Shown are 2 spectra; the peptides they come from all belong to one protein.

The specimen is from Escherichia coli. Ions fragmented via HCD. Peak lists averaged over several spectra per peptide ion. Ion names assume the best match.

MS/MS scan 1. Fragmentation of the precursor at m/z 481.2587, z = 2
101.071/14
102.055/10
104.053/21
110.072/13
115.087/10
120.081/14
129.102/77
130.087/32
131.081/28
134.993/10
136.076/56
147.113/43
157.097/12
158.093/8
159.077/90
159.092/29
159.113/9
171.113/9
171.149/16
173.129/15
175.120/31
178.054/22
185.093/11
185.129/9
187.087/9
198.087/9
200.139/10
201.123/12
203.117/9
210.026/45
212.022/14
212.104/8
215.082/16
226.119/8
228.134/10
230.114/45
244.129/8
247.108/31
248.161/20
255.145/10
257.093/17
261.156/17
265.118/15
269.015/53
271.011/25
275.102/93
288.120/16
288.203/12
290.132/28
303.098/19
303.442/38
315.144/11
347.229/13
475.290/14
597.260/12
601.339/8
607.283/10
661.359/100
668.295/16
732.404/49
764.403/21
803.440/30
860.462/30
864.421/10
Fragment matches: y1+ at 147.113, y2+ at 248.161, y3+ at 347.229, y4+ at 475.290, y6+ at 732.404, y7+ at 803.440, y8+ at 860.462, b2+ at 159.077, b3+ at 230.114, y1-H2O+ at 129.102, y1-NH3+ at 130.087, b3-H2O+ at 212.104, a2+ at 131.081, imm. Q at 101.071, imm. W at 159.092
Interpretation: TGAAWQVTK (confidence 0.99)

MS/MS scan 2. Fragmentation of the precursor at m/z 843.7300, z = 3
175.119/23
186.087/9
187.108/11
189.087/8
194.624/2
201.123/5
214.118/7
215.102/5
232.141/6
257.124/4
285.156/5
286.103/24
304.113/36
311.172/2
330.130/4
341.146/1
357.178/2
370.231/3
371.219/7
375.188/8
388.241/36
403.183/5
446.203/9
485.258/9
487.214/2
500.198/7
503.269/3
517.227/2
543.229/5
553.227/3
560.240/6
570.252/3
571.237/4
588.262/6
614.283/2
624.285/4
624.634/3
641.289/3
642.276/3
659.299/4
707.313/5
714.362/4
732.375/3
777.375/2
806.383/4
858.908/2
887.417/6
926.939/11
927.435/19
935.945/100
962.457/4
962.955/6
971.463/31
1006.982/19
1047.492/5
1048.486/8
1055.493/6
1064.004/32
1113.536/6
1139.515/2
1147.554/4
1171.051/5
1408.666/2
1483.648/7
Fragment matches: y1+ at 175.119, y3+ at 388.241, y3++ at 194.624, y4+ at 503.269, y7+ at 732.375, y14++ at 777.375, y15++ at 858.908, y16++ at 887.417, y17++ at 935.945, y18++ at 971.463, y19++ at 1006.982, y20++ at 1064.004, y21++ at 1113.536, y22++ at 1171.051, b2+ at 189.087, b3+ at 304.113, b4+ at 403.183, b5+ at 517.227, b6+ at 588.262, b7+ at 659.299, y3-H2O+ at 370.231, y3-NH3+ at 371.219, y4-H2O+ at 485.258, y7-H2O+ at 714.362, y10-H2O+ at 1047.492, y10-NH3+ at 1048.486, y11-NH3+ at 1147.554, y13-NH3+ at 1408.666, y17-H2O++ at 926.939, y17-NH3++ at 927.435, y18-H2O++ at 962.457, y18-NH3++ at 962.955, y20-NH3++ at 1055.493, b3-H2O+ at 286.103, b5-NH3+ at 500.198, b6-H2O+ at 570.252, b6-NH3+ at 571.237, b7-H2O+ at 641.289, b7-NH3+ at 642.276, a4+ at 375.188, int(NA) at 186.087, int(DV-CO) at 187.108, int(VN) at 214.118, int(DV) at 215.102, int(NAA) at 257.124, int(VNA) at 285.156, int(PGYQ) at 446.203, int(PGYQN) at 560.240, int(PGYQNF) at 707.313
Interpretation: TSDVNAAPGYQNFVGFETGAN[+0.9840]GRR (confidence 0.99)

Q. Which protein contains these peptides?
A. Colicin I receptor (cirA, P17315).

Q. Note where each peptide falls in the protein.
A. TSDVNAAPGYQNFVGFETGANGRR (491-514), TGAAWQVTK (617-625).

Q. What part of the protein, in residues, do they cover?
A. They cover 33 of 663 residues (5%).